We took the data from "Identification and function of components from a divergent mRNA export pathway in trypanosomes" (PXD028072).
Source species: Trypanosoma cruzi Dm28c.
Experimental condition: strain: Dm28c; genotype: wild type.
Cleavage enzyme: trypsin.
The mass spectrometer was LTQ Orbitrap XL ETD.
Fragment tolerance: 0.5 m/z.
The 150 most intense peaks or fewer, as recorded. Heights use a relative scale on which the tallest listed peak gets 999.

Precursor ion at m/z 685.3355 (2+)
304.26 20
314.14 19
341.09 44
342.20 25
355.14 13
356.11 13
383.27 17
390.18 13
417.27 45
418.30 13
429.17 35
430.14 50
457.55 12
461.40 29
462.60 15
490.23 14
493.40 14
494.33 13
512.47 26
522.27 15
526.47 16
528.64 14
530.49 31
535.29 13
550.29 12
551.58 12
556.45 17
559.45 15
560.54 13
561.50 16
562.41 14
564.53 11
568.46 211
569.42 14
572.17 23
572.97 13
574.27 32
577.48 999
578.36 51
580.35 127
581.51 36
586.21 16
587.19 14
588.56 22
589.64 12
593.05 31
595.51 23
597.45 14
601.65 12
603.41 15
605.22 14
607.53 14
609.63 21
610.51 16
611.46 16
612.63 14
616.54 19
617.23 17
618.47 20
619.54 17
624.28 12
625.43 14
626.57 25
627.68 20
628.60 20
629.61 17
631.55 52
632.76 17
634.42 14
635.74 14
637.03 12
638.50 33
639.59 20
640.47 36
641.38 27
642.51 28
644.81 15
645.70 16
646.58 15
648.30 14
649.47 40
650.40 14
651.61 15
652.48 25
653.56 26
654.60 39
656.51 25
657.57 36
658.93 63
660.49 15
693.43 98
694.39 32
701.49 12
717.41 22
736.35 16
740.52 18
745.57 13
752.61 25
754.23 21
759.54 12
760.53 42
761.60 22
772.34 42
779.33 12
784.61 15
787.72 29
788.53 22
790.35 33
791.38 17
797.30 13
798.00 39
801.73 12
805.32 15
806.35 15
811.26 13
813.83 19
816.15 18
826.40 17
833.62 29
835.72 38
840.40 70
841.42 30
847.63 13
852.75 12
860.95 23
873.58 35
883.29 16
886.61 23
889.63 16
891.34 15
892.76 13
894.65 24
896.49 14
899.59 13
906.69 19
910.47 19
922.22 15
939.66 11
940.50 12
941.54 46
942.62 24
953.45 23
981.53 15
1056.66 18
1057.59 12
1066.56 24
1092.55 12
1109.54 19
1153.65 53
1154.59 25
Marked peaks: 417.27 y3+ +IER, 580.35 y4+ +Y, 693.43 y5+ +L, 840.40 y6+ +F, 941.54 y7+ +T, 1153.65 y9+ +PD, 577.48 y9++, 429.17 b4+, 790.35 b7+ +TFL, 953.45 b8+ +Y, 1066.56 b9+ +I, 568.46 y9-H2O++, 772.34 b7-H2O+, 418.30 y3+ 13C, 581.51 y4+ 13C, 694.39 y5+ 13C, 791.38 b7+ 13C, 841.42 y6+ 13C, 942.62 y7+ 13C, 1154.59 y9+ 13C
Plausible peptides:
* DTPDTFLYIER [0.99]
PTMs: none
Molecular formula: C62H92N14O21
Calculated mass: 1368.6561 Da
Intensity explained: 43%
Cleavages seen: 7 of 10
Precursor neutral mass: 1368.656 Da